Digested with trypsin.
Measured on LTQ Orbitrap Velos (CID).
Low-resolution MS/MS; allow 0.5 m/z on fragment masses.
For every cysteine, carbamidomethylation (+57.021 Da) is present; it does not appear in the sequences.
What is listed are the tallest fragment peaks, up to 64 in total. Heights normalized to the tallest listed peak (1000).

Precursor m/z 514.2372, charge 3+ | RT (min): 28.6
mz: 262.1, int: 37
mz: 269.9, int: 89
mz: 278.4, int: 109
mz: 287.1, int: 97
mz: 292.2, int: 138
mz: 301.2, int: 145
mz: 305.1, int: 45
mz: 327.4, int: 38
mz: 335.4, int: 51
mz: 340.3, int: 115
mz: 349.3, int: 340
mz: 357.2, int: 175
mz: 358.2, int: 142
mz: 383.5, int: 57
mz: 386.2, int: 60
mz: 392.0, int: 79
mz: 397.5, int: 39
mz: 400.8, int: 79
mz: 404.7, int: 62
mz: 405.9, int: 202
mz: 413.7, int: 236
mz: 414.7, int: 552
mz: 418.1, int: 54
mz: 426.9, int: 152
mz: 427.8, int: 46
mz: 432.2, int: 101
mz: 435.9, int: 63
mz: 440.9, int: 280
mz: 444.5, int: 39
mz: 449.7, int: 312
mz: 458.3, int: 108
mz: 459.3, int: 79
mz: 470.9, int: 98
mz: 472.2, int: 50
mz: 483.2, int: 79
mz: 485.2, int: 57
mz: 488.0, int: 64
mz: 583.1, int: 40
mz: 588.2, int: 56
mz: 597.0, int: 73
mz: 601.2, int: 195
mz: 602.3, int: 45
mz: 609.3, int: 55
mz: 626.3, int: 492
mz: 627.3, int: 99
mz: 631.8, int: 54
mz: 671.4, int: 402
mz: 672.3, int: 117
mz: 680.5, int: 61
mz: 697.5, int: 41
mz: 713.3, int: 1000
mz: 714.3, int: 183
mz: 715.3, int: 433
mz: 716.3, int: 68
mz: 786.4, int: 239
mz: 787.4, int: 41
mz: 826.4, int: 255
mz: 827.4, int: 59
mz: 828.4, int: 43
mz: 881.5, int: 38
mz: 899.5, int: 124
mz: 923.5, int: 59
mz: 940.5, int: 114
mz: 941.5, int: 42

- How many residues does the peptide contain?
  The peptide is 13 residues long.

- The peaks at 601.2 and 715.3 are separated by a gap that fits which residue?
  The residue mass of asparagine (N) is 114.0, which matches the gap of 114.1.

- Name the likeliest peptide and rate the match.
  RDNNTNLSNYSDK
Conf.: 0.99
Close rivals: none in contention

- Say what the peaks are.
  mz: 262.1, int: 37 y2
mz: 269.9, int: 89 ?
mz: 278.4, int: 109 ?
mz: 287.1, int: 97 ?
mz: 292.2, int: 138 ?
mz: 301.2, int: 145 b5++
mz: 305.1, int: 45 ?
mz: 327.4, int: 38 ?
mz: 335.4, int: 51 ?
mz: 340.3, int: 115 ?
mz: 349.3, int: 340 y3
mz: 357.2, int: 175 y6++
mz: 358.2, int: 142 ?
mz: 383.5, int: 57 ?
mz: 386.2, int: 60 b3
mz: 392.0, int: 79 ?
mz: 397.5, int: 39 ?
mz: 400.8, int: 79 ?
mz: 404.7, int: 62 ?
mz: 405.9, int: 202 b7-H2O++
mz: 413.7, int: 236 y7++
mz: 414.7, int: 552 b7++
mz: 418.1, int: 54 ?
mz: 426.9, int: 152 ?
mz: 427.8, int: 46 ?
mz: 432.2, int: 101 ?
mz: 435.9, int: 63 ?
mz: 440.9, int: 280 ?
mz: 444.5, int: 39 ?
mz: 449.7, int: 312 ?
mz: 458.3, int: 108 b8++
mz: 459.3, int: 79 ?
mz: 470.9, int: 98 y8++
mz: 472.2, int: 50 ?
mz: 483.2, int: 79 b4-NH3
mz: 485.2, int: 57 ?
mz: 488.0, int: 64 ?
mz: 583.1, int: 40 ?
mz: 588.2, int: 56 ?
mz: 597.0, int: 73 ?
mz: 601.2, int: 195 b5
mz: 602.3, int: 45 b5 13C
mz: 609.3, int: 55 ?
mz: 626.3, int: 492 y5
mz: 627.3, int: 99 y5 13C
mz: 631.8, int: 54 ?
mz: 671.4, int: 402 ?
mz: 672.3, int: 117 ?
mz: 680.5, int: 61 ?
mz: 697.5, int: 41 ?
mz: 713.3, int: 1000 y6
mz: 714.3, int: 183 y6 13C
mz: 715.3, int: 433 b6
mz: 716.3, int: 68 b6 13C
mz: 786.4, int: 239 ?
mz: 787.4, int: 41 ?
mz: 826.4, int: 255 y7
mz: 827.4, int: 59 y7 13C
mz: 828.4, int: 43 ?
mz: 881.5, int: 38 ?
mz: 899.5, int: 124 ?
mz: 923.5, int: 59 ?
mz: 940.5, int: 114 y8
mz: 941.5, int: 42 y8 13C

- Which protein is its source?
  Uncharacterized protein (mhp493, Q600G2, Mesomycoplasma hyopneumoniae), residues 1415 to 1427.

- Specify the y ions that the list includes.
  y2, y3, y5, y6, y7 and y8.

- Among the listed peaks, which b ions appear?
  b3, b5, b6, b7 and b8.